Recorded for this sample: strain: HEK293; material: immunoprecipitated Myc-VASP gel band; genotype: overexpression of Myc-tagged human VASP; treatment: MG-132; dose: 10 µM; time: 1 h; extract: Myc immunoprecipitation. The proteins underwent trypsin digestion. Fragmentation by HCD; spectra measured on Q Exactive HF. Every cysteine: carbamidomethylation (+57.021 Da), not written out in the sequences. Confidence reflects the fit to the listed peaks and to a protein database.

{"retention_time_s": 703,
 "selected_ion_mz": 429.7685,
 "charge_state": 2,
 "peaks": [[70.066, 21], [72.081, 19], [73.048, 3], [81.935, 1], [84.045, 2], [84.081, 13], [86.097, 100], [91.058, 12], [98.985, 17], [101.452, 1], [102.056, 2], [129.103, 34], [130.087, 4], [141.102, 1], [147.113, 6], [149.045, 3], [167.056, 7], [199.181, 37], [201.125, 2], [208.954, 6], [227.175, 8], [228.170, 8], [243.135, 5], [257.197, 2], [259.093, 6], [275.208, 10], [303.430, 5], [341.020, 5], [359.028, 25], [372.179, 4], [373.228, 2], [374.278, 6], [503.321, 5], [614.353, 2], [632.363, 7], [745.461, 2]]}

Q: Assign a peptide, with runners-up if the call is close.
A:
  LLEEVKK - 99%

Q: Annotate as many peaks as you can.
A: 72.081: immonium V, 84.045: immonium E-H2O, 84.081: immonium K-NH3, 86.097: immonium L/I, 102.056: immonium E, 129.103: y1-H2O, 130.087: y1-NH3, 147.113: y1, 199.181: a2, 227.175: b2, 228.170: internal-VK, 243.135: internal-LE, 257.197: y2-H2O, 259.093: internal-EE, 275.208: y2, 372.179: internal-LEE, 373.228: y6²⁺, 374.278: y3, 503.321: y4, 614.353: y5-H2O, 632.363: y5

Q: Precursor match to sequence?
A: The mass error is +0.3 ppm, as the calculated m/z is 429.7684.